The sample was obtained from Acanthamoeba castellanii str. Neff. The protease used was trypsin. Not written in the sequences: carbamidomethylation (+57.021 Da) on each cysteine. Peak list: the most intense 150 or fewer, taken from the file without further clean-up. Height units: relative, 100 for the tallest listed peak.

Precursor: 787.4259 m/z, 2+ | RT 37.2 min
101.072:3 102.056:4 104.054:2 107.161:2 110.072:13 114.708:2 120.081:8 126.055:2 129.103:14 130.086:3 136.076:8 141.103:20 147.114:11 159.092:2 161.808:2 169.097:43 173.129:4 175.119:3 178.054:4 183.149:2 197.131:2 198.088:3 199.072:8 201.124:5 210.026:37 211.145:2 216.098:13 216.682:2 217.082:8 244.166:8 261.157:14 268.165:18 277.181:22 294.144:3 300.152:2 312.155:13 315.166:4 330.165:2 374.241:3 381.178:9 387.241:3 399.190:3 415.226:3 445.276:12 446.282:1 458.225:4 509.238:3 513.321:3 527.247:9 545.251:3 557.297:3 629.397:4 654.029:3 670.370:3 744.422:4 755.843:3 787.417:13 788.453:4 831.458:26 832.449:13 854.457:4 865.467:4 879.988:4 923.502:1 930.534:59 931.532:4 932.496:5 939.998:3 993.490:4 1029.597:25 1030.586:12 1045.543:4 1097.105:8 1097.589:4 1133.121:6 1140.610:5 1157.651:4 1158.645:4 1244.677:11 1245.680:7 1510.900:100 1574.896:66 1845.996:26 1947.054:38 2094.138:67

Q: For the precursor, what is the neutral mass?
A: (m/z − 1.00728) × 2 = 1572.837 Da.

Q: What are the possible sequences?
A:
1) ESLSQVVSDLAALNK, 99%

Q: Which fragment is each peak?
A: 101.072 Imm-Q | 102.056 a1 | 129.103 y1-H2O | 130.086 y1-NH3 | 147.114 y1 | 199.072 b2-H2O | 217.082 b2 | 261.157 y2 | 312.155 b3-H2O | 315.166 int(SQV) | 330.165 b3 | 374.241 y3 | 399.190 b4-H2O | 445.276 y4 | 446.282 y4 isotope | 527.247 b5-H2O | 545.251 b5 | 629.397 y6 | 670.370 y13-H2O++ | 744.422 y7 | 831.458 y8 | 930.534 y9 | 931.532 y9 isotope | 1029.597 y10 | 1140.610 y11-NH3 | 1157.651 y11 | 1158.645 y11 isotope | 1244.677 y12 | 1245.680 y12 isotope

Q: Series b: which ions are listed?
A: b2, b3 and b5.